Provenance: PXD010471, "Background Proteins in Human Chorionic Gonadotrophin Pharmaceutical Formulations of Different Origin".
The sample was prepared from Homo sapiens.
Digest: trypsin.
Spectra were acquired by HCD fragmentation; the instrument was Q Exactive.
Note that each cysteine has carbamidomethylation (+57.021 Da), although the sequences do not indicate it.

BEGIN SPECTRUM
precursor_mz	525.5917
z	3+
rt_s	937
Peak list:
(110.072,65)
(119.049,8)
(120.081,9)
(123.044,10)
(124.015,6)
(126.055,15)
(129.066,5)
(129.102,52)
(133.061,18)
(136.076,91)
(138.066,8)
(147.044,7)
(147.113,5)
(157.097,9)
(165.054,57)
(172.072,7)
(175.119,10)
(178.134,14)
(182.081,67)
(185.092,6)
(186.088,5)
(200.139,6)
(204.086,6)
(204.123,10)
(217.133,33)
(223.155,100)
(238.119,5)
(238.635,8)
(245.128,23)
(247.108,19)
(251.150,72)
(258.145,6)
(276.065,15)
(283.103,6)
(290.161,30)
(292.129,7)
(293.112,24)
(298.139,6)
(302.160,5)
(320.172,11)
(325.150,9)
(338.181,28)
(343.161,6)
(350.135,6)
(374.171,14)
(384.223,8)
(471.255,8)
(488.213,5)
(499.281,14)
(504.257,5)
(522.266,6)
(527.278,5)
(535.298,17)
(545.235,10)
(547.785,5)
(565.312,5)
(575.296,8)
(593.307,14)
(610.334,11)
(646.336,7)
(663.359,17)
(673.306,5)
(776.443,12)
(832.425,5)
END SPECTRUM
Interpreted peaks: y1 +Y at 182.081, b2 +HI at 251.150, b3 +S at 338.181, b5 +PS at 522.266, b6 +A at 593.307, b10++ at 547.785, y2-H2O at 292.129, y2-NH3 at 293.112, y3-NH3 at 350.135, b3-H2O at 320.172, b5-H2O at 504.257, b6-H2O at 575.296, a2 at 223.155, a6 at 565.312, int(SP-CO) at 157.097, int(NG) at 172.072, int(SP) at 185.092, int(GQ) at 186.088, int(AK) at 200.139, int(PF-CO) at 217.133, int(PF) at 245.128, int(SPSA) at 343.161, int(PFE) at 374.171, int(PSAK) at 384.223, int(PFEN) at 488.213, int(PFENG) at 545.235, H immonium at 110.072, F immonium at 120.081, Y immonium at 136.076
Peptide call: HISPSAKPFENGQY
Confidence in the match: very likely
Chemical formula: C71H103N19O22
Theoretical neutral mass: 1573.7525 Da
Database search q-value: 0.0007
Termini: one end was not made by the enzyme
Residues the ladder does not order: H1-I2, P4-S5, K7-E10, N11-Q13